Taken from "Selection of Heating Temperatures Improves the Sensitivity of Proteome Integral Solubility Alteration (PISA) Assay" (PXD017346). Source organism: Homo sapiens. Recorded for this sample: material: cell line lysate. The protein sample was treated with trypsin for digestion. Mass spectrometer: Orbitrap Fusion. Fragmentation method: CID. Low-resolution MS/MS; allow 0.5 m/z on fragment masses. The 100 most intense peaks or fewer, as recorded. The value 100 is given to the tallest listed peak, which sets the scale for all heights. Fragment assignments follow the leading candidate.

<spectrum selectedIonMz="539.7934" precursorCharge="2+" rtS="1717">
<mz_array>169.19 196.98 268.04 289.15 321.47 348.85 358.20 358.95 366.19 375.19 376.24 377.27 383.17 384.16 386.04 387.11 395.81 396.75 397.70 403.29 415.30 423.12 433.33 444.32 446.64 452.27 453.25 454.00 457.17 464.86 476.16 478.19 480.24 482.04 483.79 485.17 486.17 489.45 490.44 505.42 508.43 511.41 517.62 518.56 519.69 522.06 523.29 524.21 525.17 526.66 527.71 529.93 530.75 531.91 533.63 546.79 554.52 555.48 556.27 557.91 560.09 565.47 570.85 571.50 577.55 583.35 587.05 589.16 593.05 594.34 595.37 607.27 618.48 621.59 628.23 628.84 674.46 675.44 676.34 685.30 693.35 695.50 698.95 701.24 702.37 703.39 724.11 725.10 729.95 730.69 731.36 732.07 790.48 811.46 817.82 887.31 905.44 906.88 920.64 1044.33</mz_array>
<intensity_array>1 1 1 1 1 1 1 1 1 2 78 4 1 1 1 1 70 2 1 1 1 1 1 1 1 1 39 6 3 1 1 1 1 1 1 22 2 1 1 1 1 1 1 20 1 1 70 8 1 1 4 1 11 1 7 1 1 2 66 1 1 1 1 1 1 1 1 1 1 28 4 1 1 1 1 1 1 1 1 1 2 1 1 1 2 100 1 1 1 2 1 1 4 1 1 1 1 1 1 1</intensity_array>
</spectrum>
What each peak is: 376.24: y1, 523.29: y2, 594.34: y3, 790.48: y5, 395.81: y5^2, 453.25: y6^2, 485.17: b4, 556.27: b5, 703.39: b6, 457.17: a4, 530.75: precursor-H2O^2, 377.27: y1 iso1, 486.17: b4 iso1, 524.21: y2 iso1, 595.37: y3 iso1
First choice: [+42.0106]-MDPVAFK[+229.1629]
Conf.: high
Other contenders: nothing close
Monoisotopic mass: 1077.5732 Da
Error: -0.8 ppm
Intensity explained: 85%
Protein match: Zinc finger protein 440 (ZNF440, Q8IYI8)
Species: Homo sapiens
Order taken from the database: P3-V4